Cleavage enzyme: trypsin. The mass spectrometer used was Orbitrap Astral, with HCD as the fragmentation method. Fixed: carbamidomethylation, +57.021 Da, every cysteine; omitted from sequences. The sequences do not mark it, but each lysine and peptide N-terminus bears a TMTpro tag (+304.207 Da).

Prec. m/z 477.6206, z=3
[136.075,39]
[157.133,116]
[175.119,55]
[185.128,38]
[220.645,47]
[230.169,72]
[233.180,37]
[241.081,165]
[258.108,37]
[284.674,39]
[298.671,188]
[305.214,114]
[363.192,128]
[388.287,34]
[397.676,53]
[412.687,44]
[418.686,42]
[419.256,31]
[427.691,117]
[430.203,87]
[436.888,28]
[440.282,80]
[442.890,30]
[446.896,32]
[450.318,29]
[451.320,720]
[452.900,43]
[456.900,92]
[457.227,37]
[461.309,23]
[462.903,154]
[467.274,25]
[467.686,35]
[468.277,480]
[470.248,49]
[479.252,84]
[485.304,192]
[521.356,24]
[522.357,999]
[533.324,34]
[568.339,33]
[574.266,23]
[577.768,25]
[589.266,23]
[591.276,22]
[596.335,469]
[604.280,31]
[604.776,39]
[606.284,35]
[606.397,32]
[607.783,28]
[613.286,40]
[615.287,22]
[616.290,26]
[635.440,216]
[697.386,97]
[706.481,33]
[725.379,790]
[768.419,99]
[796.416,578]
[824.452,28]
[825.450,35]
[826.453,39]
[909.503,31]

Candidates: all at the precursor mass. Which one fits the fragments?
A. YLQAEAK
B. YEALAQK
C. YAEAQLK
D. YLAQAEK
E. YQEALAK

Select E (YQEALAK). A count of matched b and y ions gives 4 for A, 2 for B, 2 for C, 2 for D and 9 for E.

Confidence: 99%
Identified fragments:
* 522.357 = y2
* 725.379 = b3
* 451.320 = y1
* 796.416 = b4
* 468.277 = b1
* 596.335 = b2
* 635.440 = y3
* 157.133 = int AL-CO
* 305.214 = cleaved tag
* 768.419 = a4
* 697.386 = a3
* 440.282 = a1
* 136.075 = imm Y
* 185.128 = int AL
* 258.108 = int QE
* 706.481 = y4
* 568.339 = a2
* 909.503 = b5